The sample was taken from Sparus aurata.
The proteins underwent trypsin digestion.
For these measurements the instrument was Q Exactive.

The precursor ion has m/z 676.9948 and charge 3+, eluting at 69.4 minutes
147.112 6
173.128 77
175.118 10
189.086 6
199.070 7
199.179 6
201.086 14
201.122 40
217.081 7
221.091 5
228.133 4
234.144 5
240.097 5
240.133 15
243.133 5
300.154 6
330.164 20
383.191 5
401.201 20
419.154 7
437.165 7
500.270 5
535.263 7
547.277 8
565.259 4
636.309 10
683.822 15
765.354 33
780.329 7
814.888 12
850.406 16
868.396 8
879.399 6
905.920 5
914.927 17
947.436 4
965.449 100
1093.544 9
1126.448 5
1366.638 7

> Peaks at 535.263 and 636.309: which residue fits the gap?
The difference is 101.046, which corresponds to threonine (T), residue mass 101.048.

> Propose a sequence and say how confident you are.
SLEAVYGSEKPTMTSAAMR (almost certain, 99%)

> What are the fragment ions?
{"a2": 173.128, "y1": 175.118, "int(TS)": 189.086, "int(SE-H2O)": 199.070, "int(EA)": 201.086, "b2": 201.122, "int(SE)": 217.081, "int(YG)": 221.091, "int(LE)": 243.133, "int(EAV)": 300.154, "b3": 330.164, "b4-H2O": 383.191, "b4": 401.201, "int(YGSE)": 437.165, "b5": 500.270, "y5": 535.263, "y10^2+": 547.277, "y6": 636.309, "y13^2+": 683.822, "y14^2+": 765.354, "y15^2+": 814.888, "y16^2+": 850.406, "y8": 868.396, "y17-H2O^2+": 905.920, "y17^2+": 914.927, "y9-H2O": 947.436, "y9": 965.449, "y10": 1093.544, "y13": 1366.638}

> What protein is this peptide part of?
Aldo-keto reductase family 7, member A3 (aflatoxin aldehyde reductase) (AKR7L, A0A671VY32), residues 278 to 296.